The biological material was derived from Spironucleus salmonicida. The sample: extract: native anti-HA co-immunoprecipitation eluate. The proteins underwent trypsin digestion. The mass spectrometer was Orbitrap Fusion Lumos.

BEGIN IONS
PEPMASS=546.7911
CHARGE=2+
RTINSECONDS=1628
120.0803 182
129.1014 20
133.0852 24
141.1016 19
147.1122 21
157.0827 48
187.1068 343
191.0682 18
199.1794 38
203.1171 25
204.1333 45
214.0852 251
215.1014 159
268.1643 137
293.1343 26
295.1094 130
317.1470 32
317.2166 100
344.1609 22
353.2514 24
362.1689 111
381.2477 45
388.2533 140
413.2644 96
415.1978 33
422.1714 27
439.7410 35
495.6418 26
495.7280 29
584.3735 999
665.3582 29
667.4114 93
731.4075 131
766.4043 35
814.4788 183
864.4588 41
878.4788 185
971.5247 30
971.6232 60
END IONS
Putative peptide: DVFM(+15.99)PVALGK [0.99]
Molecular formula: C50H81N11O14S
Calculated monoisotopic mass: 1091.5685 Da
Mass error: -0.8 ppm
Bond coverage: 7 of 9
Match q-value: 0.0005
Source protein: Pyruvate-flavodoxin oxidoreductase 4 (SS50377_12070, K7R8N0)
Location: 654-663
Organism: Spironucleus salmonicida
Measured neutral mass: 1091.568 Da
Residues whose order the peaks leave open: D1-V2, P5-V6
Peaks accounted for:
120.0803	Imm-F
129.1014	y1-H2O+
147.1122	y1+
187.1068	a2+
204.1333	y2+
215.1014	b2+
268.1643	int(PVA)
295.1094	int(FM(+15.99))
317.2166	y3+
344.1609	b3-H2O+
362.1689	b3+
381.2477	int(PVAL)
388.2533	y4+
415.1978	int(M(+15.99)PVA)
439.7410	y8++
584.3735	y6+
667.4114	y7-CH4SO+
731.4075	y7+
814.4788	y8-CH4SO+
878.4788	y8+